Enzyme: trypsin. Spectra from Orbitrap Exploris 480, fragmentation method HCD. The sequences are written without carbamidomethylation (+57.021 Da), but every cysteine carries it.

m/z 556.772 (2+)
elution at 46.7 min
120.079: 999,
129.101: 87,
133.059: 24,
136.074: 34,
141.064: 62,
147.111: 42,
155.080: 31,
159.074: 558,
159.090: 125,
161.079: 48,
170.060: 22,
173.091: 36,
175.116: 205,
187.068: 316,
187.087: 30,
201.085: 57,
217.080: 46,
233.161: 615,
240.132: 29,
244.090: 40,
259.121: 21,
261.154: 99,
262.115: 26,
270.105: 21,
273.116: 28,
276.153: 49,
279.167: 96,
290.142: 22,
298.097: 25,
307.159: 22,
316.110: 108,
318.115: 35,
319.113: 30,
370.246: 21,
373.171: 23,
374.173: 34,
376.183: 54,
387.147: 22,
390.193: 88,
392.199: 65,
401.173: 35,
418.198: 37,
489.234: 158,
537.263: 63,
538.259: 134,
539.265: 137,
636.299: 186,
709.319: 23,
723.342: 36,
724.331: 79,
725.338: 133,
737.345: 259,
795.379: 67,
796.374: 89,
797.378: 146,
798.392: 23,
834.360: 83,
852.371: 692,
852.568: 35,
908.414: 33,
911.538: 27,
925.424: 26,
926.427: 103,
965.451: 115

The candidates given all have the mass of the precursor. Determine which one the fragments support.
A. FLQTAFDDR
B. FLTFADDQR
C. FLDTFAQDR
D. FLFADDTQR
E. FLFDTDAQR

Final answer: C, FLDTFAQDR. Number of matched b and y ions: 5 for A, 4 for B, 9 for C, 4 for D and 4 for E.

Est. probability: 0.99
Marked peaks: [(120.079, "F immonium"), (852.371, "y7"), (233.161, "a2"), (737.345, "y6"), (175.116, "y1"), (636.299, "y5"), (489.234, "y4"), (965.451, "y8"), (261.154, "b2"), (834.360, "y7-H2O"), (376.183, "b3"), (217.080, "DT internal"), (244.090, "QD internal"), (418.198, "y3"), (401.173, "y3-NH3"), (273.116, "y2-NH3"), (290.142, "y2")]